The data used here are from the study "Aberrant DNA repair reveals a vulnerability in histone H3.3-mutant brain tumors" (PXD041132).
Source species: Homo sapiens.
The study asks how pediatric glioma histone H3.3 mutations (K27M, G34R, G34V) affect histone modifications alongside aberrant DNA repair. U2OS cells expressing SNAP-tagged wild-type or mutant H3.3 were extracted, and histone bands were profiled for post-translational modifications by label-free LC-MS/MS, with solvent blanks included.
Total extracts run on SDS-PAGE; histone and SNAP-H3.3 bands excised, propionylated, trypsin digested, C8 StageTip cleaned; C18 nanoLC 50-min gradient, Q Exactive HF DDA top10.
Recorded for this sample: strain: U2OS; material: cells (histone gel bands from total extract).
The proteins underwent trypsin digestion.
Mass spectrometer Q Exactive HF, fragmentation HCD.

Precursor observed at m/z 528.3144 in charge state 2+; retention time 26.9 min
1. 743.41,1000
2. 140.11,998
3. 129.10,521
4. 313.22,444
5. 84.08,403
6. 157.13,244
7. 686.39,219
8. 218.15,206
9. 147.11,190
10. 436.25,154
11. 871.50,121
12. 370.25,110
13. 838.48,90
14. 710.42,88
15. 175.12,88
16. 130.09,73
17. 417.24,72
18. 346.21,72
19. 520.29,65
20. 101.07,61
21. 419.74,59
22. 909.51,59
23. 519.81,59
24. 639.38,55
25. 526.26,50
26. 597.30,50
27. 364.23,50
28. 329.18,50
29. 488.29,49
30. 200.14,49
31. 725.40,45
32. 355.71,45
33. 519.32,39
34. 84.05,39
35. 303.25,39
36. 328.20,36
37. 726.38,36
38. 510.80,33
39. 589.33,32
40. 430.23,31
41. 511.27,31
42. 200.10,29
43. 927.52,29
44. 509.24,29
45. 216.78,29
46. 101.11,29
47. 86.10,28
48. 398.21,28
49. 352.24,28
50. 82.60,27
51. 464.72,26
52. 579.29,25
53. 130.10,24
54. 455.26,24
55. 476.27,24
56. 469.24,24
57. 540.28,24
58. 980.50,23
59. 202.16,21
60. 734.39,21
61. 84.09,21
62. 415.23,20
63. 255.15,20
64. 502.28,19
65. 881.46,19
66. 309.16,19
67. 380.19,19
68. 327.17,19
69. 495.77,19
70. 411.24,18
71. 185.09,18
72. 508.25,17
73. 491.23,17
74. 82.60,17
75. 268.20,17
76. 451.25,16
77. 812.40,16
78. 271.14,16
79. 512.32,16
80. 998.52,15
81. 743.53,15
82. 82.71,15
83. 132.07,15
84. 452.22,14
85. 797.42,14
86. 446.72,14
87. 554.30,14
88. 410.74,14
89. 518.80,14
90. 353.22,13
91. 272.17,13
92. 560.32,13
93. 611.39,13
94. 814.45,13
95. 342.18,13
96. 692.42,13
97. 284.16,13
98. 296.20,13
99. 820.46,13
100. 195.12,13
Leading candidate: KLQPAQTAAK, fairly confident
PTMs: none
Monoisotopic mass: 1054.6135 Da
Mass error: +0.7 ppm
Share of listed intensity explained: 32%
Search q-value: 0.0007
Neutral mass: 1054.614 Da
Assigned peaks:
84.05  immonium Q-NH3
84.08  immonium K-NH3
86.10  immonium L/I
101.07  immonium Q
101.11  a1
129.10  y1-H2O
130.09  y1-NH3
147.11  y1
200.14  y2-H2O
218.15  y2
352.24  b3-H2O
353.22  b3-NH3
370.25  b3
410.74  b8-H2O(2+)
411.24  b8-NH3(2+)
419.74  b8(2+)
455.26  b9(2+)
589.33  y6
686.39  y7
797.42  y8-NH3
814.45  y8
820.46  b8-H2O
838.48  b8
909.51  b9
927.52  y9